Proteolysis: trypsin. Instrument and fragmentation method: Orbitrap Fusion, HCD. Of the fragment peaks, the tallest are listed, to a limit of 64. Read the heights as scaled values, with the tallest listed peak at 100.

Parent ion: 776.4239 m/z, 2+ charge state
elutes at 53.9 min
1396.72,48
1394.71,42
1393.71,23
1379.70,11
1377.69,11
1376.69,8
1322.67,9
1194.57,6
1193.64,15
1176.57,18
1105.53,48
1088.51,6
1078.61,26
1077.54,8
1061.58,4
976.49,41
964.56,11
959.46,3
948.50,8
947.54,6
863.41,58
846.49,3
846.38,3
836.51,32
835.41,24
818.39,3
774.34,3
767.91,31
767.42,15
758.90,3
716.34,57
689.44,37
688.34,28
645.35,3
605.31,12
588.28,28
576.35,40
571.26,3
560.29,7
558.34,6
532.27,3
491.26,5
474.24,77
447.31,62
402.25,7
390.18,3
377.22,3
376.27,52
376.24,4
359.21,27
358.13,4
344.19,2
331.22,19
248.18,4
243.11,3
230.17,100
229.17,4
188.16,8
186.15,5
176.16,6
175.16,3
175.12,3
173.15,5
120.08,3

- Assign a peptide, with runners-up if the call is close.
  * (tmt)-EDNQFLEAK(tmt) (prob. 99%)

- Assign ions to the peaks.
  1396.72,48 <none>
1394.71,42 <none>
1393.71,23 <none>
1379.70,11 <none>
1377.69,11 <none>
1376.69,8 <none>
1322.67,9 <none>
1194.57,6 <none>
1193.64,15 <y8>
1176.57,18 <b8>
1105.53,48 <b7>
1088.51,6 <b7-NH3>
1078.61,26 <y7>
1077.54,8 <a7>
1061.58,4 <y7-NH3>
976.49,41 <b6>
964.56,11 <y6>
959.46,3 <b6-NH3>
948.50,8 <a6>
947.54,6 <y6-NH3>
863.41,58 <b5>
846.49,3 <none>
846.38,3 <b5-NH3>
836.51,32 <y5>
835.41,24 <a5>
818.39,3 <none>
774.34,3 <none>
767.91,31 <precursor-NH3^2>
767.42,15 <precursor-H2O^2>
758.90,3 <none>
716.34,57 <b4>
689.44,37 <y4>
688.34,28 <a4>
645.35,3 <none>
605.31,12 <none>
588.28,28 <b3>
576.35,40 <y3>
571.26,3 <b3-NH3>
560.29,7 <a3>
558.34,6 <y3-H2O>
532.27,3 <none>
491.26,5 <none>
474.24,77 <b2>
447.31,62 <y2>
402.25,7 <none>
390.18,3 <internal NQF>
377.22,3 <none>
376.27,52 <y1>
376.24,4 <none>
359.21,27 <b1>
358.13,4 <internal DNQ>
344.19,2 <none>
331.22,19 <a1>
248.18,4 <none>
243.11,3 <internal NQ>
230.17,100 <cleaved tag>
229.17,4 <none>
188.16,8 <none>
186.15,5 <none>
176.16,6 <none>
175.16,3 <none>
175.12,3 <none>
173.15,5 <none>
120.08,3 <Imm-F>

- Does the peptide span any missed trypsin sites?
  Missed cleavages: none.

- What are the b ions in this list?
  b1, b2, b3, b4, b5, b6, b7 and b8.

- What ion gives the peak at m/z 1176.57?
  m/z 1176.57, ion b8, the first 8 residues (EDNQFLEA), charge 1+.

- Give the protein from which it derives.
  dual-specificity kinase (Doa, Q86B72), residues 498 to 506.